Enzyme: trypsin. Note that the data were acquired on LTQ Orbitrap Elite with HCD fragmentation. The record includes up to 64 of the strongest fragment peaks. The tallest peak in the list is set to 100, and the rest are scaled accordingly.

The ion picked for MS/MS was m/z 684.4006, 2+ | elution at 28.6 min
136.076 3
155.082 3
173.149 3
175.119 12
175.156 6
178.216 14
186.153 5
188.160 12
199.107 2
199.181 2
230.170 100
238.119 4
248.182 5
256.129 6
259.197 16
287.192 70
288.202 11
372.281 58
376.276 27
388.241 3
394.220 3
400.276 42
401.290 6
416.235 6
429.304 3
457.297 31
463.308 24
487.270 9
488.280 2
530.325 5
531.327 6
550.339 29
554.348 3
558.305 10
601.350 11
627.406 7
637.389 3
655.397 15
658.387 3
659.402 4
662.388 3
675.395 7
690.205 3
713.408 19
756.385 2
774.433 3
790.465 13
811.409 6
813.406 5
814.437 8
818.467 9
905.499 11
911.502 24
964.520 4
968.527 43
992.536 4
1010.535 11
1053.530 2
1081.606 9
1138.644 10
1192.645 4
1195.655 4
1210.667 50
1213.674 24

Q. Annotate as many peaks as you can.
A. {"376.28": "y(1) +K[TMT6plex]", "463.31": "y(2) +S", "550.34": "y(3) +S", "713.41": "y(4) +Y", "911.50": "y(6) +PT", "968.53": "y(7) +G", "1081.61": "y(8) +I", "287.19": "b(1) +[TMT6plex]-G", "400.28": "b(2) +I", "457.30": "b(3) +G", "554.35": "b(4) +P", "655.40": "b(5) +T", "818.47": "b(6) +Y", "905.50": "b(7) +S", "992.54": "b(8) +S", "637.39": "b(5)-H2O", "259.20": "a(1)", "372.28": "a(2)", "429.30": "a(3)", "627.41": "a(5)", "790.47": "a(6)", "675.40": "precursor-H2O++", "155.08": "int(GP)", "199.11": "int(PT)", "238.12": "int(GPT-H2O)", "256.13": "int(GPT)", "136.08": "immonium Y", "230.17": "cleaved tag"}

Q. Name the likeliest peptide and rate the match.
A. [TMT6plex]-GIGPTYSSK[TMT6plex]
How sure: 99%
Other possibilities: nothing close

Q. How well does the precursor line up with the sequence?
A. Theoretical m/z 684.4004; mass error +0.3 ppm.